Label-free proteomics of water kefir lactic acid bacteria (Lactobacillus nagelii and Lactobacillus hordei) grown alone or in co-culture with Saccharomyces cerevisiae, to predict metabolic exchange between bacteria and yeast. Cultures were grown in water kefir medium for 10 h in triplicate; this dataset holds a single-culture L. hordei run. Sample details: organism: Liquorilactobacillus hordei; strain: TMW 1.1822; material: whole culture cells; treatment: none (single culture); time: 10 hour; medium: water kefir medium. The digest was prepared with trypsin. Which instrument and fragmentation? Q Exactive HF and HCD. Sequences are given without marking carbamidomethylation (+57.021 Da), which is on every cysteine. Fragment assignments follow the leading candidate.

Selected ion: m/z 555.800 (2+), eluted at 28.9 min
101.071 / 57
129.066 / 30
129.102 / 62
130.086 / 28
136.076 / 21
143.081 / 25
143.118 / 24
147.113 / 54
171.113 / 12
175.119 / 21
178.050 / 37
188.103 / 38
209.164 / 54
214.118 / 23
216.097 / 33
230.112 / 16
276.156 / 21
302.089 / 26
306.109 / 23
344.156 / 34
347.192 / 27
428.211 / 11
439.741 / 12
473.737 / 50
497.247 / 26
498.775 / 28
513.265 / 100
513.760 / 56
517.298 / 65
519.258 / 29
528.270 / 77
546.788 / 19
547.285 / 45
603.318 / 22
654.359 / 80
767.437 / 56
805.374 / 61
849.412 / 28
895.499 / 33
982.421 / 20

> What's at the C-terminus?
Lysine (K).

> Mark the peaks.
{"y1 +K": 147.113, "y2 +E": 276.156, "y3 +A": 347.192, "y5 +GI": 517.298, "y6 +H": 654.359, "y7 +I": 767.437, "y8 +Q": 895.499, "y9 2+ +T": 498.775, "b2 +NT": 216.097, "b3 +Q": 344.156, "y1-H2O": 129.102, "y1-NH3": 130.086, "y8-NH3 2+": 439.741, "b9-H2O 2+": 473.737, "a2": 188.103, "precursor-H2O 2+": 546.788, "precursor-NH3 2+": 547.285, "GI-CO internal": 143.118, "GI internal": 171.113, "TQ internal": 230.112, "immonium Q": 101.071}

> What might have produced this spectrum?
1. NTQIHGIAEK	99%

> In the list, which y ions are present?
y1, y2, y3, y5, y6, y7, y8 and y9.